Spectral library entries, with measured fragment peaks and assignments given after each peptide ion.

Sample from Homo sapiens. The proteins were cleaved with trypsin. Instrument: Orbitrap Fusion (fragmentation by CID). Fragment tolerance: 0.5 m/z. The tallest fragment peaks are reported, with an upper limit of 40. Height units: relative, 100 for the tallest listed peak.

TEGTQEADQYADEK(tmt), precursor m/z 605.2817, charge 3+
245.01 6%, 310.74 9% y3++, 337.21 5%, 346.19 11% y4++,
376.19 64% y1+, 377.20 7% y1+ M+1, 418.81 7%, 427.82 17% y5++,
487.27 8% y2-H2O+, 491.93 9% y6++, 505.34 36% y2+, 517.20 9% b5+,
540.41 7% y7-H2O++, 548.28 10%, 549.47 23% y7++, 562.38 100% b10++,
575.92 6% y8-H2O++, 584.73 18% y8++, 588.93 26% b11-H2O++, 593.46 30%,
597.78 62% b11++, 620.32 95% y3+, 621.37 15% y3+ M+1, 646.22 19% b6+,
649.34 11% y9++, 655.38 32% b12++, 673.24 9%, 691.35 21% y4+,
699.44 6%, 717.31 17% b7+, 719.63 26% b13++, 720.29 26%,
793.14 6%, 832.31 8% b8+, 960.40 29% b9+, 961.44 10% b9+ M+1,
1123.49 18% b10+, 1124.56 11% b10+ M+1, 1194.47 10% b11+, 1195.43 7% b11+ M+1
ID confidence: 99%